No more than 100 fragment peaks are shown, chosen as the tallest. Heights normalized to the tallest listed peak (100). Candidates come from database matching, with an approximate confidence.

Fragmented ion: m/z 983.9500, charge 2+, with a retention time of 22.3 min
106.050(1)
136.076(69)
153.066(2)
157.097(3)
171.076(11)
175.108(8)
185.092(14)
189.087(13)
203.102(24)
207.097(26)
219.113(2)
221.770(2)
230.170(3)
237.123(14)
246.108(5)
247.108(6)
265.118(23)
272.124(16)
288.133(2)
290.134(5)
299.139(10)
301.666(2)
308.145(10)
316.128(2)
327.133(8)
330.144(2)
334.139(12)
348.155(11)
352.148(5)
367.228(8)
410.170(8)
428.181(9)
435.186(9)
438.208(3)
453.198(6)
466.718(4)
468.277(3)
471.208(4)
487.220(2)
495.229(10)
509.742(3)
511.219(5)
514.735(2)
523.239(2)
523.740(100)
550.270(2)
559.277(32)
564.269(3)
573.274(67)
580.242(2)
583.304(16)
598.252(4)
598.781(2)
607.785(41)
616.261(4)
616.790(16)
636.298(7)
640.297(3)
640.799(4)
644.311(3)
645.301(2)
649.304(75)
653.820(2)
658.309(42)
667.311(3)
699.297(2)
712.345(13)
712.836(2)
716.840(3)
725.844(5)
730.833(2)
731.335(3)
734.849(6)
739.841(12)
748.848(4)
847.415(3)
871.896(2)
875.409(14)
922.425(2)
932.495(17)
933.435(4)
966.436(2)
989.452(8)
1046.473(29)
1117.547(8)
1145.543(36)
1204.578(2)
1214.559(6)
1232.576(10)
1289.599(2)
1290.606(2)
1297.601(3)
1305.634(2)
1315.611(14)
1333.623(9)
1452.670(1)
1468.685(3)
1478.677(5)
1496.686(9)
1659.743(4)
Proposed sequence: (tmt)-HTDEYGGGVSTYYTTS
Match probability: 99%
Lower-ranked matches: none found
Chemical formula: C83[13C]4H124N19[15N]O32
Intensity explained: 73%
Bonds covered: 14 of 15
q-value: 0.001
Source protein: Adenylyl-sulfate reductase subunit alpha (DQK91_00230, A0A6P1ZPA3)
Residues: 547-562
Taxon: Oceanidesulfovibrio marinus
Observed mass: 1965.885 Da
Specificity: one end was not made by the enzyme
Fragment annotation:
- 106.050: y1
- 136.076: imm. Y
- 157.097: internal-GV
- 175.108: internal-TT-CO
- 185.092: internal-TT-H2O
- 189.087: y2-H2O
- 203.102: internal-TT
- 207.097: y2
- 230.170: whole tag
- 237.123: internal-TY-CO
- 247.108: internal-TY-H2O
- 265.118: internal-TY
- 290.134: y3-H2O
- 299.139: internal-YY-CO
- 308.145: y3
- 327.133: internal-YY
- 334.139: internal-STY-H2O
- 352.148: internal-STY
- 367.228: b1
- 410.170: internal-TYY-H2O
- 428.181: internal-TYY
- 453.198: y4-H2O
- 468.277: b2
- 471.208: y4
- 514.735: b8-H2O++
- 523.740: b8++
- 564.269: b9-H2O++
- 573.274: b9++
- 583.304: b3
- 607.785: b10-H2O++
- 616.261: y5-H2O
- 616.790: b10++
- 658.309: b11-H2O++
- 667.311: b11++
- 712.345: b4
- 739.841: b12-H2O++
- 748.848: b12++
- 847.415: a5
- 871.896: b14-H2O++
- 875.409: b5
- 922.425: b15-H2O++
- 989.452: b7
- 1046.473: b8
- 1117.547: a9
- 1145.543: b9
- 1204.578: a10
- 1214.559: b10-H2O
- 1232.576: b10
- 1305.634: a11
- 1315.611: b11-H2O
- 1333.623: b11
- 1468.685: a12
- 1478.677: b12-H2O
- 1496.686: b12
- 1659.743: b13

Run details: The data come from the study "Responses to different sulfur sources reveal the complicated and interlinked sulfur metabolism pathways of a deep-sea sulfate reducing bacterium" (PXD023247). Organism(s): Oceanidesulfovibrio marinus. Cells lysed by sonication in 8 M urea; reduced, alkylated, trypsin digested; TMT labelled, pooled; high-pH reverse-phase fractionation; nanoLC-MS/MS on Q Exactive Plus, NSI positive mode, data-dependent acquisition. Recorded for this sample: run type: fraction series; strain: CS1; material: cells. Digest: trypsin. Note that the data were acquired on Q Exactive Plus with HCD fragmentation.